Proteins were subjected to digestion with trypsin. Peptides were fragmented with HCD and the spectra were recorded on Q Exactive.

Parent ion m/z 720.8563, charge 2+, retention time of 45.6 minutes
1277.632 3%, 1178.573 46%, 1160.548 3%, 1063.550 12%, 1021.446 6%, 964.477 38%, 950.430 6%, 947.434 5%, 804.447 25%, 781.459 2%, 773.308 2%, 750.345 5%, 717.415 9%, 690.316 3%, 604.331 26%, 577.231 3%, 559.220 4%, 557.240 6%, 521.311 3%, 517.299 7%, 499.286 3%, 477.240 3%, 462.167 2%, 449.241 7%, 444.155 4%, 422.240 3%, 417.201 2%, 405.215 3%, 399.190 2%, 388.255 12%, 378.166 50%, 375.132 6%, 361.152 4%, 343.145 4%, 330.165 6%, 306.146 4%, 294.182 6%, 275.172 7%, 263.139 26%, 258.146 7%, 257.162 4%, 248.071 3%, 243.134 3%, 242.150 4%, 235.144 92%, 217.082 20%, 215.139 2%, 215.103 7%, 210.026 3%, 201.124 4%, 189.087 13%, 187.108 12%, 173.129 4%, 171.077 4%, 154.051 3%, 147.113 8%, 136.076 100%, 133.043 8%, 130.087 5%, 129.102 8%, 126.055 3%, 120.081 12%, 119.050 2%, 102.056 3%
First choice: YVDVC(+57.02)SISELQK, very strong
Mods: carbamidomethylation on C5
Chemical formula: C62H101N15O22S
Monoisotopic mass: 1439.6966 Da
Precursor mass error: +1.0 ppm
Share of listed intensity explained: 85%
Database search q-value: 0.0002
Measured neutral mass: 1439.698 Da
Peak annotations: 102.056 is immonium E | 129.102 is y1-H2O | 130.087 is y1-NH3 | 133.043 is immonium C(cam) | 136.076 is immonium Y | 147.113 is y1 | 173.129 is internal SI-CO | 187.108 is internal VD-CO | 189.087 is internal SE-CO | 201.124 is internal SI | 215.103 is internal VD | 215.139 is internal EL-CO | 217.082 is internal SE | 235.144 is a2 | 242.150 is internal LQ | 243.134 is internal EL | 248.071 is internal C(+57.02)S | 257.162 is y2-H2O | 258.146 is y2-NH3 | 263.139 is b2 | 275.172 is y2 | 330.165 is internal ISE | 343.145 is internal C(+57.02)SI-H2O | 361.152 is internal C(+57.02)SI | 375.132 is internal DVC(+57.02) | 378.166 is b3 | 388.255 is y3 | 417.201 is internal SISE | 462.167 is internal DVC(+57.02)S | 499.286 is y4-H2O | 517.299 is y4 | 604.331 is y5 | 717.415 is y6 | 804.447 is y7 | 964.477 is y8 | 1063.550 is y9 | 1178.573 is y10 | 1277.632 is y11